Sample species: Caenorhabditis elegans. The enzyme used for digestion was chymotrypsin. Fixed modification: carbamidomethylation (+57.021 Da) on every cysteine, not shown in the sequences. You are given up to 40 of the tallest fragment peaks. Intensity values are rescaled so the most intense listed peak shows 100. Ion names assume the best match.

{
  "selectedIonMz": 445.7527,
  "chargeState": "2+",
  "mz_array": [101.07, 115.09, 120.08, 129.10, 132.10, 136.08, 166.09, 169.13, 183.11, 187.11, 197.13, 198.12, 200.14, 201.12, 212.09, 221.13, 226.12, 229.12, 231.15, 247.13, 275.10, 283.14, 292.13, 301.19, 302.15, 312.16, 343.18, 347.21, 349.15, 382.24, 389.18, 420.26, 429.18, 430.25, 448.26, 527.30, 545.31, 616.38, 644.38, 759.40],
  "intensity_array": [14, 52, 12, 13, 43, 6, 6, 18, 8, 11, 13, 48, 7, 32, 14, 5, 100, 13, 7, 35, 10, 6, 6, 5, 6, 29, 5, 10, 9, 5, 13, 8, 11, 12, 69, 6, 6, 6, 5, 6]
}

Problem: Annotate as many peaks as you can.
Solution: imm. F (120.08), y1 (132.10), b2-NH3 (183.11), b2 (200.14), y2-H2O (229.12), y2 (247.13), b3 (301.19), int PVD (312.16), a4 (420.26), b4-H2O (430.25), b4 (448.26), b5-H2O (527.30), b5 (545.31), a6 (616.38), b6 (644.38), b7 (759.40)

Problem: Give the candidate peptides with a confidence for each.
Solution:
1. KATFPVDL	0.99

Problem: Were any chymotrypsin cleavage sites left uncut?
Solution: Count: 0.